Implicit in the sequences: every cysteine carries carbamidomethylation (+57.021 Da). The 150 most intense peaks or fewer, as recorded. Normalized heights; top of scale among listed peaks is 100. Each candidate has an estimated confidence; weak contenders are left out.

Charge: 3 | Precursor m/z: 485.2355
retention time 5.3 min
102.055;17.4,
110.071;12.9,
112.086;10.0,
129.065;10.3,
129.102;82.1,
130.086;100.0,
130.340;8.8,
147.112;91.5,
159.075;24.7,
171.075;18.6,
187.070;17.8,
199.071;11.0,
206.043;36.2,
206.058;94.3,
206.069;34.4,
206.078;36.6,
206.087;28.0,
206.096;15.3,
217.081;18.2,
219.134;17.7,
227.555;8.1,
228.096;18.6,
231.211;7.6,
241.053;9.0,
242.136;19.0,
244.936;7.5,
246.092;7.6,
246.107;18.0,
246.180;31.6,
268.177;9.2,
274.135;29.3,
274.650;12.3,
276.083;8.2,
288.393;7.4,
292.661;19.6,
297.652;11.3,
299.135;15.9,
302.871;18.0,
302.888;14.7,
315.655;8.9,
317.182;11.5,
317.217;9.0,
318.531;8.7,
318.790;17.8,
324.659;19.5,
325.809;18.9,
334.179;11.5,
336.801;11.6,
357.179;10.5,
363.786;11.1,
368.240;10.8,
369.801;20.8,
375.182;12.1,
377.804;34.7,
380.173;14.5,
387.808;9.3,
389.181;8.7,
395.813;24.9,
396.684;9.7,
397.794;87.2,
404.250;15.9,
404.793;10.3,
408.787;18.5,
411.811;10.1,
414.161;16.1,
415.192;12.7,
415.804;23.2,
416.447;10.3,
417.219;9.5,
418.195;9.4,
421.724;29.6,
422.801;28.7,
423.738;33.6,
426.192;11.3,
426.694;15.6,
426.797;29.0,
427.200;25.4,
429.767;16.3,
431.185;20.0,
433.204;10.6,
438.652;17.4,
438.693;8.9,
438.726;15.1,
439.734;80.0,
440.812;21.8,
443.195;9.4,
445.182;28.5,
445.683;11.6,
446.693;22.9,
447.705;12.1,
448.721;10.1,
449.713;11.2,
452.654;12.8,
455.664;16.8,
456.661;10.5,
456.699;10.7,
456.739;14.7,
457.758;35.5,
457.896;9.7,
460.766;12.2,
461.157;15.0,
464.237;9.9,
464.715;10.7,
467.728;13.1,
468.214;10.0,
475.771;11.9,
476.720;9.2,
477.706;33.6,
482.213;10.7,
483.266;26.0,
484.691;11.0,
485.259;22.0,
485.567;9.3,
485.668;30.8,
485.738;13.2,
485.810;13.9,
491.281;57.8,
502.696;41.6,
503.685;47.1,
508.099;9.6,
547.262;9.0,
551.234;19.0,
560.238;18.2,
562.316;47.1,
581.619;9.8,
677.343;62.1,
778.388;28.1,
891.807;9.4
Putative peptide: RKM[+15.9949]DETDASSAVK (high, 99%)
Modifications: oxidation on M3 | Precursor mass error: -2.2 ppm | Bonds covered: 10 of 12 | Source protein: TAR DNA-binding protein 43 (Tardbp, Q921F2) | Protein positions: 83-95 | Taxon: Mus musculus | Neutral mass: 1452.685 Da
What each peak is: 102.06 E immonium, 112.09 R-NH3 immonium, 129.10 y1-H2O, 130.09 y1-NH3, 147.11 y1, 228.10 int(ASS-H2O), 246.11 int(ASS), 246.18 y2, 268.18 b2-NH3, 274.14 b4++, 317.22 y3, 368.24 b3-CH4SO, 380.17 b6-H2O++, 389.18 b6++, 404.25 y4, 433.20 y12+++, 446.69 b7++, 482.21 b8++, 483.27 b4-CH4SO, 491.28 y5, 547.26 b4, 560.24 b10-H2O++, 562.32 y6, 677.34 y7, 778.39 y8

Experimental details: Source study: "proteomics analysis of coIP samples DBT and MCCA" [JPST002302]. Source species: Mus musculus. Experimental condition: genotype: wild type; treatment: anti-DBT antibody pull-down. Protease used: trypsin. Spectra were recorded on Q Exactive using HCD fragmentation.